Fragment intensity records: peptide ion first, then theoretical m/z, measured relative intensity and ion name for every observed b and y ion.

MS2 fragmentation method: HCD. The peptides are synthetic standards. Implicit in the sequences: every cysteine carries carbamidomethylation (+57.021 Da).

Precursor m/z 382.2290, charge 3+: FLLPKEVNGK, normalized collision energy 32
147.113 [18] [y1]
204.134 [14] [y2]
261.160 [19] [b2]
318.177 [21] [y3]
337.695 [9] [y6++]
386.222 [100] [y7++]
417.246 [20] [y4]
442.764 [9] [y8++]
546.288 [48] [y5]
674.383 [40] [y6]
771.436 [44] [y7]

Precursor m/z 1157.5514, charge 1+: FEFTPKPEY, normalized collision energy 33
277.118 [33] [b2]
311.124 [2] [y2]
408.177 [100] [y3]
424.187 [13] [b3]
525.234 [9] [b4]
536.271 [11] [y4]
622.287 [2] [b5]
633.324 [48] [y5]
734.372 [7] [y6]
750.382 [3] [b6]
847.435 [3] [b7]
881.440 [4] [y7]

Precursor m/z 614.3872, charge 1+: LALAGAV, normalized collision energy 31
118.086 [8] [y1]
185.128 [8] [b2]
189.123 [18] [y2]
246.145 [15] [y3]
298.213 [100] [b3]
317.182 [20] [y4]
369.250 [15] [b4]
426.271 [29] [b5]
497.308 [20] [b6]
501.303 [3] [y6]

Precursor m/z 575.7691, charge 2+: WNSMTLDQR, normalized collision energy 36
175.119 [31] [y1]
301.130 [10] [b2]
303.178 [100] [y2]
388.162 [4] [b3]
418.204 [11] [y3]
531.289 [9] [y4]
632.336 [23] [y5]
763.377 [14] [y6]
850.409 [43] [y7]
964.452 [23] [y8]

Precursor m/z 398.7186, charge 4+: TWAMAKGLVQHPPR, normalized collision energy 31
175.119 [24] [y1]
185.116 [12] [y3++]
253.645 [10] [y4++]
272.172 [14] [y2]
288.134 [13] [b2]
344.542 [4] [y9+++]
359.171 [5] [b3]
367.209 [5] [y6++]
368.221 [7] [y10+++]
369.224 [100] [y3]
411.901 [10] [y11+++]
423.751 [2] [y7++]
435.580 [23] [y12+++]
452.262 [31] [y8++]
497.606 [3] [y13+++]
506.283 [29] [y4]
516.309 [23] [y9++]
551.828 [30] [y10++]
617.348 [13] [y11++]
634.342 [14] [y5]
652.866 [7] [y12++]
733.410 [10] [y6]
846.494 [3] [y7]
903.516 [15] [y8]

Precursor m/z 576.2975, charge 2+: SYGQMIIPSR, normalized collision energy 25
175.119 [4] [y1]
251.103 [35] [b2]
262.151 [2] [y2]
308.124 [9] [b3]
358.710 [3] [y6++]
359.204 [100] [y3]
422.739 [4] [y7++]
436.183 [18] [b4]
451.250 [2] [y8++]
472.288 [66] [y4]
532.781 [3] [y9++]
567.223 [12] [b5]
585.372 [70] [y5]
680.307 [15] [b6]
716.412 [79] [y6]
793.391 [9] [b7]
844.471 [11] [y7]
890.444 [7] [b8]
901.492 [82] [y8]

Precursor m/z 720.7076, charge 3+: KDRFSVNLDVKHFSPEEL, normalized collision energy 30
132.102 [45] [y1]
261.145 [10] [y2]
367.203 [4] [b6++]
390.187 [3] [y3]
400.230 [5] [b3]
424.225 [14] [b7++]
480.767 [15] [b8++]
487.240 [41] [y4]
538.280 [37] [b9++]
543.285 [6] [y9++]
547.299 [5] [b4]
574.272 [8] [y5]
587.814 [10] [b10++]
634.331 [35] [b5]
714.362 [9] [y12++]
720.391 [100] [b12++]
733.399 [13] [b6]
793.926 [34] [b13++]
837.442 [100] [b14++]
847.442 [14] [b7]
885.968 [5] [b15++]
950.489 [48] [b16++]
986.494 [8] [y8]
1015.010 [29] [b17++]
1016.510 [4] [y17++]
1075.553 [35] [b9]
1174.621 [10] [b10]
1200.589 [4] [y10]
1302.716 [10] [b11]

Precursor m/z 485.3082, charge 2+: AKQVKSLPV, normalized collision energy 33
118.086 [3] [y1]
200.139 [22] [b2]
215.139 [100] [y2]
328.198 [10] [b3]
426.769 [3] [b8++]
427.266 [8] [b4]
449.790 [6] [y8++]
543.350 [8] [y5]
555.361 [3] [b5]
642.419 [9] [y6]
755.477 [13] [b7]
770.477 [8] [y7]

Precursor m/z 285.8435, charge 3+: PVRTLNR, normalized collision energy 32
175.119 [55] [y1]
177.118 [3] [b3++]
197.128 [9] [b2]
289.162 [20] [y2]
330.201 [20] [y5++]
353.230 [3] [b3]
379.735 [100] [y6++]
402.246 [20] [y3]
503.294 [63] [y4]

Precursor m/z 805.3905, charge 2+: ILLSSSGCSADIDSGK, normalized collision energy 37
147.113 [6] [y1]
204.134 [12] [y2]
227.175 [100] [b2]
291.166 [35] [y3]
340.259 [6] [b3]
406.193 [38] [y4]
427.292 [3] [b4]
476.706 [2] [y9++]
519.277 [29] [y5]
592.248 [1] [y12++]
634.304 [26] [y6]
705.341 [14] [y7]
792.373 [22] [y8]
952.404 [8] [y9]
1009.425 [18] [y10]
1096.458 [13] [y11]
1183.490 [12] [y12]
1270.522 [18] [y13]
1383.606 [7] [y14]

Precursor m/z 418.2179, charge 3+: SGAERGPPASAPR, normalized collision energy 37
145.061 [38] [b2]
175.119 [28] [y1]
216.098 [7] [b3]
272.172 [30] [y2]
279.635 [5] [b6++]
299.669 [2] [y6++]
328.162 [14] [b7++]
343.209 [9] [y3]
348.195 [9] [y7++]
376.688 [2] [b8++]
430.241 [77] [y4]
454.757 [17] [y9++]
501.278 [55] [y5]
519.278 [19] [y10++]
554.797 [41] [y11++]
558.263 [73] [b6]
583.307 [62] [y12++]
598.331 [100] [y6]
655.316 [6] [b7]
695.383 [14] [y7]
752.405 [27] [y8]
823.406 [5] [b9]

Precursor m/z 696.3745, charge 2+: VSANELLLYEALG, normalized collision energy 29
187.108 [11] [b2]
189.123 [100] [y2]
260.160 [23] [y3]
389.203 [14] [y4]
501.230 [21] [b5]
552.266 [23] [y5]
614.314 [33] [b6]
665.350 [9] [y6]
727.398 [58] [b7]
840.483 [94] [b8]
1003.546 [43] [b9]
1132.589 [40] [b10]
1203.626 [32] [b11]